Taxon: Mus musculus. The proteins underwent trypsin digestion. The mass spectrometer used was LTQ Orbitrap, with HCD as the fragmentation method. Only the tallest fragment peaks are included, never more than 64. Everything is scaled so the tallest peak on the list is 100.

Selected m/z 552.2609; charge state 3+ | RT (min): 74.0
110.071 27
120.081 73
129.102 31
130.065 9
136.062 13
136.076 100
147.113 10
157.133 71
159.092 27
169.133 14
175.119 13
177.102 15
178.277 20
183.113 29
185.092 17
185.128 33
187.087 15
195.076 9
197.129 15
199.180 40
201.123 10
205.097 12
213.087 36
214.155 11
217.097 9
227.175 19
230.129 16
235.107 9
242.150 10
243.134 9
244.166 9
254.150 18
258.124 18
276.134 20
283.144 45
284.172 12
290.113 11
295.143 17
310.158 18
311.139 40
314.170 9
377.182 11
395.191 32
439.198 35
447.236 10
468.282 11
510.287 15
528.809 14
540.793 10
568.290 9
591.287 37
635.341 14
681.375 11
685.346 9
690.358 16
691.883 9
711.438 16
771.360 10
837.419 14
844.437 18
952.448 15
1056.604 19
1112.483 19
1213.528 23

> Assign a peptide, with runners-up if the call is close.
  AIAWTC[Carbamidomethyl]DFVGSYHK (0.99)

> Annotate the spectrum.
110.071 -> immonium H | 120.081 -> immonium F | 129.102 -> y_1-H2O | 136.076 -> immonium Y | 147.113 -> y_1 | 157.133 -> a_2 | 159.092 -> immonium W | 185.128 -> b_2 | 284.172 -> y_2 | 447.236 -> y_3 | 591.287 -> y_5 | 690.358 -> y_6 | 837.419 -> y_7 | 952.448 -> y_8 | 1112.483 -> y_9 | 1213.528 -> y_10

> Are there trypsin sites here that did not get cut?
No missed sites.